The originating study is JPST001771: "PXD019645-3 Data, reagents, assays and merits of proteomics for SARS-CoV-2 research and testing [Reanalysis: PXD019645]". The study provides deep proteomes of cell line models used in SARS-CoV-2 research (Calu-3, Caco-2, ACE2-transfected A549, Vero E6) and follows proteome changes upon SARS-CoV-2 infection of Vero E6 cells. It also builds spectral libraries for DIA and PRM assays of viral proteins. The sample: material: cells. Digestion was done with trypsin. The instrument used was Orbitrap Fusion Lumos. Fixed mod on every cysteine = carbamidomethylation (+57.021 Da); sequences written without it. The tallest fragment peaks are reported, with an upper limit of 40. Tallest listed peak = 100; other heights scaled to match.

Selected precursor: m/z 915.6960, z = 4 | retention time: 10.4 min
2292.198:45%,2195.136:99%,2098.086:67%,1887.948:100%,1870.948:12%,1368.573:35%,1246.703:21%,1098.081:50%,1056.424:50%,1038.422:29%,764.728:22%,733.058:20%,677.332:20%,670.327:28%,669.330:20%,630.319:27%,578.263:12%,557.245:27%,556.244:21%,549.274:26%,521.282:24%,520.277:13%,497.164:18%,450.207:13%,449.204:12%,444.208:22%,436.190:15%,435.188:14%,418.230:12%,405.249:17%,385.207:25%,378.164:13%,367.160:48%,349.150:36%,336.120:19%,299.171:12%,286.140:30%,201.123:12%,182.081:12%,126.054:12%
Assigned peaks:
418.230 → y4
630.319 → y6 +PD
1246.703 → y11
1887.948 → y17
2098.086 → y19 +PL
2195.136 → y20 +P
1098.081 → y20++
2292.198 → y21 +P
764.728 → y21+++
1056.424 → b9
1368.573 → b12 +PSQ
1870.948 → y17-NH3
1038.422 → b9-H2O
201.123 → a2
405.249 → int(PPPL)
497.164 → int(HDED)
Candidates, best first: {"EVSLMHDEDPSQPPPLPEGTQEPHLLRPDAAEK": "high, 90%"}
Modifications: none | Intensity explained: 56% | Bond coverage: 8 of 32 | Order not fixed by the main ion series: E1-D9, P10-Q12, P15-L16, P17-E22, P23-R27, P28-D29, A30-K33